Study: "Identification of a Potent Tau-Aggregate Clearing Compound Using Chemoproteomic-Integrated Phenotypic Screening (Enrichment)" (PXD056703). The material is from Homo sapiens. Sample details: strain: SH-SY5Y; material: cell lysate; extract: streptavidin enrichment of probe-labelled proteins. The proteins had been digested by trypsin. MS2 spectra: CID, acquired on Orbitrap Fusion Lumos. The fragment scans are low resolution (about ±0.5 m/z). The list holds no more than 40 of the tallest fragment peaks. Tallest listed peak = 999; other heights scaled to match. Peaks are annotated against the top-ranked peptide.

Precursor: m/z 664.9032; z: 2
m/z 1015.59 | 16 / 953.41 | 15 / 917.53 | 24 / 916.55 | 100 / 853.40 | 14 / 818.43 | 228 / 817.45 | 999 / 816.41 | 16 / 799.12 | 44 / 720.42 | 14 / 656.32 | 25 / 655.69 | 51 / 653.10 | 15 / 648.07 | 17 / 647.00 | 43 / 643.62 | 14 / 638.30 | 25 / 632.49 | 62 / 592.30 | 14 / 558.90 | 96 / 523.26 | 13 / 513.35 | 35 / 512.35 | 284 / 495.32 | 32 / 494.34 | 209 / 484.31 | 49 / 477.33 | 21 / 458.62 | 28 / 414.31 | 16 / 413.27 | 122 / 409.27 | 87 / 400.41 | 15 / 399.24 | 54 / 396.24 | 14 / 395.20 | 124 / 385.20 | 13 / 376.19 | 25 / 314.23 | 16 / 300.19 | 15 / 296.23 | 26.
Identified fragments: 376.19 y1 +K[TMT6plex]; 477.33 y2 +T; 817.45 y5 +PQD; 409.27 y5++; 916.55 y6 +V; 558.90 y8++ +TV; 314.23 b3 +IVT; 413.27 b4 +V; 512.35 b5 +V; 296.23 b3-H2O; 395.20 b4-H2O; 494.34 b5-H2O; 484.31 a5; 396.24 b4-H2O 13C; 414.31 b4 13C; 513.35 b5 13C; 818.43 y5 13C; 917.53 y6 13C
Proposed peptides: {"IVTVVPQDTK[TMT6plex]": 0.99}
Modifications: a TMT 6/10/11-plex tag on K10 | Theoretical neutral mass: 1327.7914 Da | Precursor error: +0.3 ppm | Cleavages seen: 6 of 9 | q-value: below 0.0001 | Protein match: Elongator complex protein 1 (ELP1, O95163) | Protein's organism: Homo sapiens | Neutral mass: 1327.792 Da | Stretches of unproven order: I1-V2, P6-D8